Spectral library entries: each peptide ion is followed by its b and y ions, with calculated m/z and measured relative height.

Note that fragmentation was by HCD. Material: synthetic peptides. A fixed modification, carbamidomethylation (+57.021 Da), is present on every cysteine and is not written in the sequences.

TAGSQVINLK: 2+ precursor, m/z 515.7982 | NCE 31
147.11, 10 (y1)
173.09, 60 (b2)
230.11, 12 (b3)
260.20, 7 (y2)
317.15, 4 (b4)
357.73, 1 (y6 2+)
374.24, 26 (y3)
401.25, 2 (y7 2+)
429.76, 1 (y8 2+)
445.20, 3 (b5)
465.27, 1 (y9 2+)
487.32, 29 (y4)
544.27, 2 (b6)
586.39, 37 (y5)
657.36, 1 (b7)
714.45, 14 (y6)
801.48, 15 (y7)
858.50, 100 (y8)
929.54, 11 (y9)

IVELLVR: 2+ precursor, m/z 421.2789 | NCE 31
175.12, 10 (y1)
213.16, 17 (b2)
274.19, 3 (y2)
342.20, 5 (b3)
387.27, 7 (y3)
500.36, 20 (y4)
629.40, 100 (y5)
728.47, 31 (y6)

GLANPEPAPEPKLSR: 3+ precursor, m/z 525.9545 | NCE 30
171.11, 28 (b2)
175.12, 1 (y1)
242.15, 14 (b3)
262.15, 1 (y2)
300.70, 7 (y5 2+)
356.19, 5 (b4)
375.24, 2 (y3)
413.74, 36 (y7 2+)
449.26, 5 (y8 2+)
453.25, 1 (b5)
497.79, 100 (y9 2+)
503.33, 1 (y4)
562.31, 6 (y10 2+)
582.29, 1 (b6)
600.38, 13 (y5)
610.84, 50 (y11 2+)
667.86, 8 (y12 2+)
679.34, 1 (b7)
703.38, 4 (y13 2+)
729.43, 1 (y6)
750.38, 1 (b8)
826.48, 26 (y7)
897.52, 3 (y8)
994.57, 39 (y9)
1123.61, 1 (y10)
1220.66, 1 (y11)

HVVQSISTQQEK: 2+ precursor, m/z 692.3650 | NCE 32
147.11, 6 (y1)
237.13, 100 (b2)
276.16, 6 (y2)
332.69, 1 (b6 2+)
336.20, 20 (b3)
376.21, 1 (b7 2+)
404.21, 6 (y3)
464.26, 10 (b4)
532.27, 5 (y4)
551.29, 5 (b5)
554.79, 1 (b10 2+)
619.31, 1 (b11 2+)
633.32, 9 (y5)
664.38, 6 (b6)
720.35, 23 (y6)
751.41, 4 (b7)
833.44, 8 (y7)
852.46, 2 (b8)
920.47, 20 (y8)
980.52, 4 (b9)
1048.53, 17 (y9)
1108.57, 3 (b10)
1147.60, 73 (y10)
1237.62, 3 (b11)
1246.66, 12 (y11)